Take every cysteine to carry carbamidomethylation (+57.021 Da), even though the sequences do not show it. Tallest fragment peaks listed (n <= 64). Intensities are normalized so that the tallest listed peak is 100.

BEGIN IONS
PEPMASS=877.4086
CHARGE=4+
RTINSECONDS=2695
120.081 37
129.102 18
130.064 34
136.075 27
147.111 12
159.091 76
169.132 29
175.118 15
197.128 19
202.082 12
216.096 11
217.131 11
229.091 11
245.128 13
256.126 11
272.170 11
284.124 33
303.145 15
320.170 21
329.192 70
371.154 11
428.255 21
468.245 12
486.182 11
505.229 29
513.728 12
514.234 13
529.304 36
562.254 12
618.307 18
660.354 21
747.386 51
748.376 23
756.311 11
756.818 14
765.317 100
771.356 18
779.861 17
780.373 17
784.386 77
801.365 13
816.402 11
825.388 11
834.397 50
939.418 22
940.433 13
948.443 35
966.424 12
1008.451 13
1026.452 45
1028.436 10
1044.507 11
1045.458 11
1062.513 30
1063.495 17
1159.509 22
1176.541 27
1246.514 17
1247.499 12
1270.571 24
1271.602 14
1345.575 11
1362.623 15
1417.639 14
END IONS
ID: YRPASSYNSPFFTTNSGAPVWNNNSSMTVGPR
P(correct): 99%
Calculated monoisotopic mass: 3505.6110 Da | Bonds covered: 20 of 31 | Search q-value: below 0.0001 | Precursor neutral mass: 3505.605 Da | Order not fixed by the main ion series: Y1-R2, P3-Y7, T13-A18, P19-V20
Peak identities: imm. F = 120.081, imm. Y = 136.075, imm. W = 159.091, internal PV-CO = 169.132, y1 = 175.118, internal PV = 197.128, internal NS = 202.082, internal TN = 216.096, internal PF-CO = 217.131, internal NN = 229.091, internal PF = 245.128, internal PAS = 256.126, y2 = 272.170, b2-NH3 = 303.145, b2 = 320.170, y3 = 329.192, y4 = 428.255, b9-NH3^2 = 505.229, b9^2 = 513.728, internal VWNN = 514.234, y5 = 529.304, b10^2 = 562.254, y6 = 660.354, y7 = 747.386, y14-NH3^2 = 771.356, y14^2 = 779.861, b14-H2O^2 = 801.365, y8-H2O = 816.402, b7 = 825.388, y8 = 834.397, b8 = 939.418, y9 = 948.443, b18-NH3^2 = 966.424, b9-H2O = 1008.451, b9 = 1026.452, y10-H2O = 1044.507, y10-NH3 = 1045.458, y10 = 1062.513, y11-NH3 = 1159.509, y11 = 1176.541, b11 = 1270.571, y12-NH3 = 1345.575, y12 = 1362.623, b12 = 1417.639

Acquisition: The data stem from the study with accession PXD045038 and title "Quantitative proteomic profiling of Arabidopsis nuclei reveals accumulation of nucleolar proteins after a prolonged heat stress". The sample material stems from Arabidopsis thaliana. Recorded for this sample: strain: Col-0; material: seedling nuclei; time: 15-day-old seedlings; medium: MS medium with 1% sucrose; extract: nuclear protein extract. The proteins were cleaved with trypsin. The experiment used Q Exactive Plus as its mass spectrometer.